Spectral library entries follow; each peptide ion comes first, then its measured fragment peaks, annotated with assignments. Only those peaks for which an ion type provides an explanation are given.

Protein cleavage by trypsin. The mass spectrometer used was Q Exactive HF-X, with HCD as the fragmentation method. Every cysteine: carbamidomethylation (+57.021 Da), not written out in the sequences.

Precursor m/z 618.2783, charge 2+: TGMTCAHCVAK
104.055  999 imm(M)
110.073  78 imm(H)
129.104  679 y(1)-H2O
130.088  334 y(1)-NH3
131.084  119 a(2)
147.115  567 y(1)
159.079  358 b(2)
200.142  85 y(2)-H2O
218.153  487 y(2)
233.098  114 internal-MT
262.090  86 internal-TC
290.121  317 b(3)
317.224  130 y(3)
369.139  85 internal-CAH
373.157  105 b(4)-H2O
391.170  156 b(4)
423.197  104 y(7)++
468.206  85 internal-AHCV
473.722  633 y(8)++
477.257  380 y(4)
530.242  106 y(9)-H2O++
539.242  416 y(9)++
558.752  86 y(10)-H2O++
567.753  447 y(10)++
609.269  374 prec-H2O++
614.318  455 y(5)
685.355  453 y(6)
845.390  632 y(7)
919.330  108 b(8)
946.437  937 y(8)
1018.402  168 b(9)
1077.473  138 y(9)
1134.504  70 y(10)
Certainty: 0.99